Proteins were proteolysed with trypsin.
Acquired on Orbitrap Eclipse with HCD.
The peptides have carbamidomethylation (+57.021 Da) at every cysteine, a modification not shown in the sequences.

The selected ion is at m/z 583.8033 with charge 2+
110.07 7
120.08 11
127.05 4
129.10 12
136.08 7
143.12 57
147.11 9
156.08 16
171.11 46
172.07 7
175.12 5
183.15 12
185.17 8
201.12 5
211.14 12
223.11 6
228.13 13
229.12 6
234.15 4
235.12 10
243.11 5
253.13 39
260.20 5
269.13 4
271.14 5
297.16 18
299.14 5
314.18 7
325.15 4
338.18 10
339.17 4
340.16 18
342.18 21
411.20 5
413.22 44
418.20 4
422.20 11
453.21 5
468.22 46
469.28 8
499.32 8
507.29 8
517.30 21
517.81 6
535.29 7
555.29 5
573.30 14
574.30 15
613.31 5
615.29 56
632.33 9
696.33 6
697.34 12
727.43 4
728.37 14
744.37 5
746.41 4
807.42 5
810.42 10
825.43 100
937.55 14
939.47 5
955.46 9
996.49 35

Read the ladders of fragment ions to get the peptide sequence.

The precursor is at m/z 583.8033, its charge is 2+, and its neutral mass is 1165.592 Da.

y series, C-terminal end first, starting from the mass of water plus a proton (19.018):
y1 156.08: +137.06 = H
y2 253.13: +97.05 = P
y3 340.16: +87.03 = S
y4 411.20: +71.04 = A
y5 468.22: +57.02 = G
y6 615.29: +147.07 = F
y7 728.37: +113.08 = L/I
y8 825.43: +97.06 = P
y9 939.47: +114.04 = N
y10 996.49: +57.02 = G
Between the last y ion and the whole peptide (MH+): 170.11 = a mass that would fit A + V, or G + L/I

Reading the b ions from the N-terminus, with a proton (1.007) as the start:
b2 171.11: +170.10 = a mass that would fit A + V, or G + L/I
b3 228.13: +57.02 = G
b4 342.18: +114.05 = N

From these steps alone: (170.10 Da)GNPLFGASPH. L stands for leucine or isoleucine, which have the same mass.

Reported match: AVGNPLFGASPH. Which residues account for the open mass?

Gap 170.10 -> AV (170.106)
The peptide's calculated mass is 1165.588 Da.

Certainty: confident, 99%
Peak labels: 110.07 [H immonium] | 120.08 [F immonium] | 143.12 [a2+] | 156.08 [y1+] | 171.11 [b2+] | 172.07 [internal-GN] | 183.15 [internal-PL-CO] | 211.14 [internal-PL] | 228.13 [b3+] | 235.12 [y2-H2O+] | 253.13 [y2+] | 269.13 [internal-GNP] | 271.14 [internal-VGN] | 314.18 [a4+] | 325.15 [b4-NH3+] | 340.16 [y3+] | 342.18 [b4+] | 411.20 [y4+] | 413.22 [y8++] | 422.20 [b5-NH3+] | 468.22 [y5+] | 535.29 [b6-NH3+] | 573.30 [internal-PLFGAS] | 615.29 [y6+] | 728.37 [y7+] | 807.42 [y8-H2O+] | 810.42 [b9-NH3+] | 825.43 [y8+] | 939.47 [y9+] | 996.49 [y10+]
Likely also present: KGSLLIDSSTIDPSVSK, 3+, precursor 582.99. Ions: 147.11 [y1+] | 234.15 [y2+] | 499.32 [b5+] | 517.30 [y5+] | 632.33 [y6+] | 727.43 [b7+]